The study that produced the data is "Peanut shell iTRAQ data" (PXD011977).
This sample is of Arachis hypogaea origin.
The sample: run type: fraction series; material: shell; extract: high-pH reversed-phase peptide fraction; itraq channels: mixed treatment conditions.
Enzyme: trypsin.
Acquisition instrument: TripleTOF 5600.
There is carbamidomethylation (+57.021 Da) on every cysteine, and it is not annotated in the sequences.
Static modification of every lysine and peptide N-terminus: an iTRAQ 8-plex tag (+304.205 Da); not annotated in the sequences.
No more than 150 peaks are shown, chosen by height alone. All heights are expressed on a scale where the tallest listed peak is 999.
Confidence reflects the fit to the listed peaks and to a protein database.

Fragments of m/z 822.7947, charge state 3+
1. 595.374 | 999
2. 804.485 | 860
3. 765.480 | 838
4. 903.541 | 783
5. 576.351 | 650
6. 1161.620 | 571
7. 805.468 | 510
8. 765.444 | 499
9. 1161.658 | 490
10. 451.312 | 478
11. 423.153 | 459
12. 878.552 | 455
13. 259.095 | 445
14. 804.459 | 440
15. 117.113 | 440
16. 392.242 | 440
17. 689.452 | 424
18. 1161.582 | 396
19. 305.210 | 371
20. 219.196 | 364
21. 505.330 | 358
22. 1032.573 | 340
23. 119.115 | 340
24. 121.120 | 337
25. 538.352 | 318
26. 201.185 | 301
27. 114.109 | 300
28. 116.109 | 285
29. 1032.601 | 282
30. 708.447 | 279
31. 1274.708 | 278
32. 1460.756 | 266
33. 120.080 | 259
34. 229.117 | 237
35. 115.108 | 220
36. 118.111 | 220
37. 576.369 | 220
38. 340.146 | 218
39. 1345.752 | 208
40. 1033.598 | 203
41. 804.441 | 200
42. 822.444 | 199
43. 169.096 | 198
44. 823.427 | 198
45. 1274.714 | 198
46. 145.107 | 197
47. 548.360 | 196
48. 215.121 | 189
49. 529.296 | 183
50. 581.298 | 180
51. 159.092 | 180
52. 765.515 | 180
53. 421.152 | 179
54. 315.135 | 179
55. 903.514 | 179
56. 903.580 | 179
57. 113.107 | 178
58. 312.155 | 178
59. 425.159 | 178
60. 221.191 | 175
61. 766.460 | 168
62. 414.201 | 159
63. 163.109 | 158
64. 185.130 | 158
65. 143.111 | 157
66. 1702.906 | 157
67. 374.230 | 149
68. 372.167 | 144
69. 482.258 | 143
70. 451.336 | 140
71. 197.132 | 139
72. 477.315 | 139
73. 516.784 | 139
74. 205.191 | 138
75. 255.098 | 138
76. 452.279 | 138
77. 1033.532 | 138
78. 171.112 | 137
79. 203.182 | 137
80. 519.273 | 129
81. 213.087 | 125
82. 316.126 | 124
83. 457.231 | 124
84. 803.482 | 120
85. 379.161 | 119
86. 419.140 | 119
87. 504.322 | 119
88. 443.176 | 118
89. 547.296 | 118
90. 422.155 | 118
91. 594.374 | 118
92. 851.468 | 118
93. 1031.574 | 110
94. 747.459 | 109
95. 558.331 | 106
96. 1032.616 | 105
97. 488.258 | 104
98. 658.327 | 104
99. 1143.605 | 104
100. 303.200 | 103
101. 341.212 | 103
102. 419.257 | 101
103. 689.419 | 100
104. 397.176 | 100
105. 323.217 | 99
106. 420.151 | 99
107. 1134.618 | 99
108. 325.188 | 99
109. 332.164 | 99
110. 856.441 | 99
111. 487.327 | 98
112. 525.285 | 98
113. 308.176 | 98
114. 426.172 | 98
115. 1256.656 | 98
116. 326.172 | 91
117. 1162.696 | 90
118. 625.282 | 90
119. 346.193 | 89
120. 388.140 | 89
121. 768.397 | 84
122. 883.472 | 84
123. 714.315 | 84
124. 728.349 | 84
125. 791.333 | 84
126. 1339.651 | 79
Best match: SIALDVEELADQLGLGSK (confidence 99%)
Modifications: only the fixed ones
Molecular formula: C94[13C]14H184N26[15N]2O36
Intensity explained: 43%
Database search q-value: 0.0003
Protein match: AB hydrolase-1 domain-containing protein (Ahy_A02g005613, A0A445E760)
Location: 150-167
Organism: Arachis hypogaea
Neutral mass: 2465.362 Da
Order taken from the database: none
Fragment matches: 113.107 (tag reporter), 114.109 (tag reporter), 115.108 (tag reporter), 116.109 (tag reporter), 117.113 (tag reporter), 118.111 (tag reporter), 119.115 (tag reporter), 121.120 (tag reporter), 305.210 (intact tag), 374.230 (y5-H2O++), 392.242 (b1+), 414.201 (internal DQLG), 451.312 (y1+), 457.231 (internal LDVE), 487.327 (b2-H2O+), 505.330 (b2+), 538.352 (y2+), 548.360 (a3+), 576.369 (b3+), 595.374 (y3+), 689.452 (b4+), 708.447 (y4+), 747.459 (y5-H2O+), 765.480 (y5+), 804.485 (b5+), 878.552 (y6+), 903.541 (b6+), 1032.601 (b7+), 1033.598 (b7+ isotope), 1143.605 (b8-H2O+), 1161.620 (b8+), 1274.714 (b9+), 1345.752 (b10+), 1460.756 (b11+)